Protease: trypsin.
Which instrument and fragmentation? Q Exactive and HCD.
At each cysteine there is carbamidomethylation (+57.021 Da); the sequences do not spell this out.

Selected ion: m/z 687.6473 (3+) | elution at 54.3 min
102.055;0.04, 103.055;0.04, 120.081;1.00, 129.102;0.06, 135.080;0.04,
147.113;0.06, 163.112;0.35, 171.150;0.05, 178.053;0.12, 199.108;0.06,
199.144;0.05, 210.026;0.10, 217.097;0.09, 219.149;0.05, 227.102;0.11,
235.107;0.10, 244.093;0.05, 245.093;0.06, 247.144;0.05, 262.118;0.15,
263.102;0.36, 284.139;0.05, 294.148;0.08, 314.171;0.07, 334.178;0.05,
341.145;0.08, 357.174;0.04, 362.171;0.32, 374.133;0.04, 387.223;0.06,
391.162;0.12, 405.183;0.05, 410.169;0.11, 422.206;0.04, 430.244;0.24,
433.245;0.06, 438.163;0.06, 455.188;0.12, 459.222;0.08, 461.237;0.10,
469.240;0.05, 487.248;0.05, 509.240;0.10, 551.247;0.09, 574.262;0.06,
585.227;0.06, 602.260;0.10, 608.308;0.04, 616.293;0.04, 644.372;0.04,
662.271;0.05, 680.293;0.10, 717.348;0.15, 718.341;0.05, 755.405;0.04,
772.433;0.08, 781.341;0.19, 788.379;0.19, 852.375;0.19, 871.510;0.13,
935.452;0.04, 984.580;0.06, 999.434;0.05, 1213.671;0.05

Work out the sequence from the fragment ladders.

The 3+ precursor at m/z 687.6473 corresponds to a neutral mass of 2059.920 Da.

y ions read from the C-terminal end; the starting point is water plus a proton (19.018):
y1 147.113: +128.095 = K
y2 294.148: +147.035 = M(+15.99)
y3 422.206: +128.058 = Q
y4 551.247: +129.041 = E
y5 680.293: +129.046 = E
y6 781.341: +101.048 = T
y7 852.375: +71.034 = A
y8 999.434: +147.059 = F
MH+ exceeds the last y ion by 1061.49, corresponding to a stretch that the mass alone does not identify

With a proton (1.007) as the starting point, the b ladder from the N-terminus reads:
b2 263.102: +262.095 = a mass that would fit D + F, or M + M
b3 362.171: +99.069 = V
b4 461.237: +99.066 = V
b5 608.308: +147.071 = F

Given the precursor mass, the b ion at 608.308 and the y ion at 999.434 break bonds that are 454.19 apart: a stretch that the mass alone does not identify

Combined: [262.095]VVF[454.19]FATEEQM(ox)K. These steps give only the mass of each gap.

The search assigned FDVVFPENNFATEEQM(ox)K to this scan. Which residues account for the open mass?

- FD: calculated 262.095, observed 262.095
- PENN: calculated 454.181, observed 454.19
Calculated mass 2059.920 Da; observed 2059.920 Da.

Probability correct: 0.99
Identified fragments:
- imm(F), 120.081
- b2, 263.102
- b3, 362.171
- y7-64, 788.379
- y7, 852.375
- y6, 781.341
- internal NF, 262.118
- internal PENN, 455.188
- internal PE, 227.102
- internal PENNF, 602.260
- b4, 461.237
- y5, 680.293
- a2, 235.107
- y4, 551.247
- y2, 294.148
- internal PEN, 341.145
- internal DVV, 314.171
- b2-18, 245.093
- y1-18, 129.102
- y1, 147.113
- a4, 433.245
- internal PE-28, 199.108
- y8, 999.434
- internal VV, 199.144
- internal EN, 244.093
- y3-17, 405.183
- internal VV-28, 171.150
- internal VF, 247.144
- y4-64, 487.248
- internal VF-28, 219.149
- a3, 334.178
- imm(E), 102.055
- b5, 608.308
- y8-64, 935.452
- y5-64, 616.293
- y3, 422.206